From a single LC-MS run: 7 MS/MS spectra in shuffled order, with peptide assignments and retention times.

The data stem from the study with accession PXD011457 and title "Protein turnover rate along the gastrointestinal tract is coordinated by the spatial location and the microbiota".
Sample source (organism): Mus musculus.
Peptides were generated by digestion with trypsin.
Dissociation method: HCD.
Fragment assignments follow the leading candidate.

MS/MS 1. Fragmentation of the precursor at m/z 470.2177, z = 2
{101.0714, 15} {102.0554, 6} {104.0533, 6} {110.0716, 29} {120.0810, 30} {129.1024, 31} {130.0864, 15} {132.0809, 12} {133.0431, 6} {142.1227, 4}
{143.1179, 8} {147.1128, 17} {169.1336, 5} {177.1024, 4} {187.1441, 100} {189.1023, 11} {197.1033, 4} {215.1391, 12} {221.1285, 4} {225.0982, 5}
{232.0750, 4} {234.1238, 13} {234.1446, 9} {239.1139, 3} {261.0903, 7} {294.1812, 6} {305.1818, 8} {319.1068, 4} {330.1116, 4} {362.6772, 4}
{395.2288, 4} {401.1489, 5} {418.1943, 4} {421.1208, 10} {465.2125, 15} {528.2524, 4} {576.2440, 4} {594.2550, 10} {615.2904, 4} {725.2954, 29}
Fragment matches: 102.0554 imm E | 104.0533 imm M | 129.1024 y1-18 | 130.0864 y1-17 | 133.0431 imm C(cam) | 147.1128 y1 | 187.1441 a2 | 215.1391 b2 | 232.0750 int C[Carbamidomethyl]A | 234.1446 y2 | 261.0903 int ME | 305.1818 y3 | 319.1068 int C[Carbamidomethyl]AS | 421.1208 int MEC[Carbamidomethyl] | 465.2125 y4 | 576.2440 y5-18 | 594.2550 y5 | 725.2954 y6
Top candidate: TLMEC[Carbamidomethyl]ASK, probability 99%
RT (min): 17.7

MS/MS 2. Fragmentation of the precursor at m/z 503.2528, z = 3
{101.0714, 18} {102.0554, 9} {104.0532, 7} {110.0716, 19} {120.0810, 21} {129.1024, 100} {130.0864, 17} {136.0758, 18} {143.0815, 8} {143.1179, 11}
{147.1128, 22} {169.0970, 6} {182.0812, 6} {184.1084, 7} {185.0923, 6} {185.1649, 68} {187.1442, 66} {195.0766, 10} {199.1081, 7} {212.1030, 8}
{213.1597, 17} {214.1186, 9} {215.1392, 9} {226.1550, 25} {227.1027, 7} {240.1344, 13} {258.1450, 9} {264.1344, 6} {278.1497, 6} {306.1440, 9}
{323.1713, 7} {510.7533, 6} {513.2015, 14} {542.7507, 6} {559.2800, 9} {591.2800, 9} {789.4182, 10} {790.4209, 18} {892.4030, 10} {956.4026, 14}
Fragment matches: 102.0554 imm E | 104.0532 imm M | 136.0758 imm Y | 182.0812 y1 | 185.1649 a2 | 213.1597 b2 | 510.7533 y9-64^2 | 513.2015 y4 | 542.7507 y9^2 | 559.2800 y10-64^2 | 591.2800 y10^2 | 892.4030 y8-64 | 956.4026 y8
Top candidate: IVNPKGEEKPSM[Oxidation]Y, probability 99%
RT (min): 37.6

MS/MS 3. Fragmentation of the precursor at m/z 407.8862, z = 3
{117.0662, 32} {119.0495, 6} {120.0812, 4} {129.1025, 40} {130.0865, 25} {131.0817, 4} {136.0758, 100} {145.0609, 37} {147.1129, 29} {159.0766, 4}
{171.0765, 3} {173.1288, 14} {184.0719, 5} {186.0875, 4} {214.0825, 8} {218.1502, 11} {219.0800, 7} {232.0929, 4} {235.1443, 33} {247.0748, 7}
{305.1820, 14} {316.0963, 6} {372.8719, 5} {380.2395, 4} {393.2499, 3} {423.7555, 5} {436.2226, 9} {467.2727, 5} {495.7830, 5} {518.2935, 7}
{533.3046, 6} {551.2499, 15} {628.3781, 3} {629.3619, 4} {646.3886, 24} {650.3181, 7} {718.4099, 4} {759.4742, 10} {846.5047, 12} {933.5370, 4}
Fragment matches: 117.0662 a2 | 129.1025 y1-18 | 130.0865 y1-17 | 145.0609 b2 | 147.1129 y1 | 214.0825 b3-18 | 232.0929 b3 | 380.2395 y6^2 | 423.7555 y7^2 | 467.2727 y8^2 | 495.7830 y9^2 | 533.3046 y4 | 628.3781 y5-18 | 629.3619 y5-17 | 646.3886 y5 | 759.4742 y6 | 846.5047 y7 | 933.5370 y8
Top candidate: SGSGSSILRTEK, probability 99%
Probable co-eluting peptide: YVDMSAK (2+, m/z 407.20): 218.1502 y2 | 305.1820 y3 | 436.2226 y4 | 551.2499 y5 | 650.3181 y6
RT (min): 14.5

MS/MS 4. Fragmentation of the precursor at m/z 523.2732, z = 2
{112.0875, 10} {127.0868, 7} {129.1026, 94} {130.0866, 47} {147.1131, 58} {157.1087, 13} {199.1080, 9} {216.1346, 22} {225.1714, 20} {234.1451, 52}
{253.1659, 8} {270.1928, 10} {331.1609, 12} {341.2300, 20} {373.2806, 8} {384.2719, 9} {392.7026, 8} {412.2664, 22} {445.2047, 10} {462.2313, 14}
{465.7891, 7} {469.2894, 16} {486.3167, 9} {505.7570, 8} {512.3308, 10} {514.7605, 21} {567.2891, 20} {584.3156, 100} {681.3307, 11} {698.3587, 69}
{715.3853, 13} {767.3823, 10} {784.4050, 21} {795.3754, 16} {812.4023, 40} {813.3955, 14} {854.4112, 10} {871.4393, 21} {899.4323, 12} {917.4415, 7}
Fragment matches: 112.0875 imm R-17 | 129.1026 y1-18 | 130.0866 y1-17 | 147.1131 y1 | 216.1346 y2-18 | 234.1451 y2 | 253.1659 b2-17 | 270.1928 b2 | 331.1609 y3-17 | 341.2300 b3 | 384.2719 a4 | 412.2664 b4 | 445.2047 y4-17 | 462.2313 y4 | 469.2894 b5 | 514.7605 parent-17^2 | 567.2891 b6-17 | 584.3156 b6 | 681.3307 b7-17 | 698.3587 b7 | 784.4050 a8 | 795.3754 b8-17 | 812.4023 b8 | 871.4393 a9 | 899.4323 b9
Top candidate: RLAAGDNNSK, probability 99%
RT (min): 4.4

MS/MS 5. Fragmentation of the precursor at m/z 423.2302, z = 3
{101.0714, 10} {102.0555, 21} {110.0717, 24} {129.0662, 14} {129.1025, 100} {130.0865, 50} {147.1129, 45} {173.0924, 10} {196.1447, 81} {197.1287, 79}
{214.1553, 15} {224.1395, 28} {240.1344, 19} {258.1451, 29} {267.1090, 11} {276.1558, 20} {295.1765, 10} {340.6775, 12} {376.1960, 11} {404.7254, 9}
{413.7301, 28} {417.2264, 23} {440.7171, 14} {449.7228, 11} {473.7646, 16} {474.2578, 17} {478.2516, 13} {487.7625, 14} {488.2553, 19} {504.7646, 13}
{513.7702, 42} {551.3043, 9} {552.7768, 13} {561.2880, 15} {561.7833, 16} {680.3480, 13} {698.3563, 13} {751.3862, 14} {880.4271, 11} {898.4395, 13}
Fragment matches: 101.0714 a1 | 102.0555 imm E | 110.0717 imm H | 129.1025 y1-18 | 130.0865 y1-17 | 147.1129 y1 | 214.1553 a2 | 224.1395 b2-18 | 258.1451 y2-18 | 267.1090 int EH | 276.1558 y2 | 295.1765 b3-18 | 340.6775 y5-18^2 | 404.7254 y6-18^2 | 413.7301 y6^2 | 417.2264 parent-18^3 | 478.2516 y7^2 | 487.7625 b8-18^2 | 488.2553 b8-17^2 | 504.7646 y8-18^2 | 513.7702 y8^2 | 551.3043 int KREH | 552.7768 b9-17^2 | 561.2880 b9^2 | 680.3480 y5-18 | 698.3563 y5
Top candidate: QLAEKREHEK, probability 99%
RT (min): 4.6

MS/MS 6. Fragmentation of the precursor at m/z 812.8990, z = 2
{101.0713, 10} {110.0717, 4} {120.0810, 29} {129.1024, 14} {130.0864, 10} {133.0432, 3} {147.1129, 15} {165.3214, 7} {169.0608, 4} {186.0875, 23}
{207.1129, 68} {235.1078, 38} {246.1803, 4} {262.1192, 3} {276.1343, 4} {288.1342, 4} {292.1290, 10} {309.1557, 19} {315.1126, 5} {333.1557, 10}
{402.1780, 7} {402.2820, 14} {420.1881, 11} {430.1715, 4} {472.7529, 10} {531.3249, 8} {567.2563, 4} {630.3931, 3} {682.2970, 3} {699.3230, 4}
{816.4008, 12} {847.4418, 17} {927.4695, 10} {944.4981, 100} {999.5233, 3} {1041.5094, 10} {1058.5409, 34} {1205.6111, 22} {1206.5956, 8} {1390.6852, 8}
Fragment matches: 101.0713 imm Q | 120.0810 imm F | 129.1024 y1-18 | 130.0864 y1-17 | 133.0432 imm C(cam) | 147.1129 y1 | 186.0875 int GQ | 207.1129 a2 | 235.1078 b2 | 246.1803 y2 | 262.1192 int FN | 276.1343 int QF | 292.1290 b3 | 315.1126 int PGC[Carbamidomethyl] | 333.1557 int FGQ | 402.1780 b4-18 | 402.2820 y3 | 420.1881 b4 | 472.7529 y8^2 | 531.3249 y4 | 567.2563 b5 | 630.3931 y5 | 699.3230 int PGC[Carbamidomethyl]VER | 847.4418 y7 | 927.4695 y8-17 | 944.4981 y8 | 1041.5094 y9-17 | 1058.5409 y9 | 1205.6111 y10 | 1390.6852 y12
Top candidate: SFGQFNPGC[Carbamidomethyl]VERVK, probability 99%
RT (min): 71.8

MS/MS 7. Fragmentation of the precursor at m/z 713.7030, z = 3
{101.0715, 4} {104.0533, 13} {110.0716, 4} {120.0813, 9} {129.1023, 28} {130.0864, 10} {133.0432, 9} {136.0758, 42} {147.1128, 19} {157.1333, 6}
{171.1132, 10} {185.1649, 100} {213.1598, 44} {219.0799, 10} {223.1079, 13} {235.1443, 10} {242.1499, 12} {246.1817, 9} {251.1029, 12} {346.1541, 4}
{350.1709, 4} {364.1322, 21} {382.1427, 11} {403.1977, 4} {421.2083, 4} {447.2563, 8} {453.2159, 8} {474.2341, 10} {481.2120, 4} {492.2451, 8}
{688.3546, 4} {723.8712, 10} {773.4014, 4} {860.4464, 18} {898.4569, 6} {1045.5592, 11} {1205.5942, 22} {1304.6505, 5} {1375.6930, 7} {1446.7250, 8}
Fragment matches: 101.0715 imm Q | 104.0533 imm M | 129.1023 y1-18 | 130.0864 y1-17 | 133.0432 imm C(cam) | 136.0758 imm Y | 147.1128 y1 | 171.1132 int VA | 185.1649 a2 | 213.1598 b2 | 219.0799 int MS | 223.1079 int SY-28 | 242.1499 int VAA | 246.1817 y2 | 251.1029 int SY | 346.1541 int C[Carbamidomethyl]GK | 350.1709 int SYV | 364.1322 int MSY-18 | 382.1427 int MSY | 421.2083 int SYVA | 447.2563 y4 | 481.2120 int VMSY | 688.3546 y13^2 | 723.8712 y14^2 | 773.4014 y15^2 | 860.4464 y8 | 898.4569 y17^2 | 1045.5592 y10 | 1205.5942 y11 | 1304.6505 y12 | 1375.6930 y13 | 1446.7250 y14
Top candidate: LVMSYVAAVC[Carbamidomethyl]GKGEQVNSVK, probability 99%
RT (min): 98.8